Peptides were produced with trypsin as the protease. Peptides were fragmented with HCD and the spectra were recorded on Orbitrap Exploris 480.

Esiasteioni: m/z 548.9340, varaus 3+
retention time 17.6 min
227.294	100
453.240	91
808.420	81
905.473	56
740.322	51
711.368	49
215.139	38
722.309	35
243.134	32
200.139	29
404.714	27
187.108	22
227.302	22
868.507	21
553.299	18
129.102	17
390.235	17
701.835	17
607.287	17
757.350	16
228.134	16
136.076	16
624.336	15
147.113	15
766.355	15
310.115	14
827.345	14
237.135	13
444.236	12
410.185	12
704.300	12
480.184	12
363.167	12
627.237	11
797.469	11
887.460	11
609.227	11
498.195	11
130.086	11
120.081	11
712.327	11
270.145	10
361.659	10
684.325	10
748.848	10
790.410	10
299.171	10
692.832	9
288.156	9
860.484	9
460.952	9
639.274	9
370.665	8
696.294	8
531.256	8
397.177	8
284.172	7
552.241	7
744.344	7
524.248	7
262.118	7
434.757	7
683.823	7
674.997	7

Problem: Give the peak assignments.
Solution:
147.113  y1 +K
390.235  y4 +GSV
553.299  y5 +Y
624.336  y6 +A
711.368  y7 +S
808.420  y8 +P
404.714  y8²⁺
905.473  y9 +P
453.240  y9²⁺
701.835  y14²⁺
766.355  y15²⁺ +E
243.134  b2 +LE
552.241  b5 +GDH
639.274  b6 +S
740.322  b7 +T
370.665  b7²⁺
129.102  y1-H2O
130.086  y1-NH3
187.108  y4-NH3²⁺
790.410  y8-H2O
887.460  y9-H2O
444.236  y9-H2O²⁺
692.832  y14-H2O²⁺
757.350  y15-H2O²⁺
722.309  b7-H2O
361.659  b7-H2O²⁺
410.185  b8-H2O²⁺
215.139  a2
524.248  a5
712.327  a7
310.115  internal GDH
136.076  Y immonium

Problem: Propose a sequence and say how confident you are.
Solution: LEGDHSTPPSAYGSVK [near certain, 99%]

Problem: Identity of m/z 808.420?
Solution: Identity of m/z 808.420: y8 - the last 8 residues (PSAYGSVK), charge 1+.

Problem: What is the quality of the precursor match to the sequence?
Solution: theoretical_mz=548.9336; error=+0.6 ppm.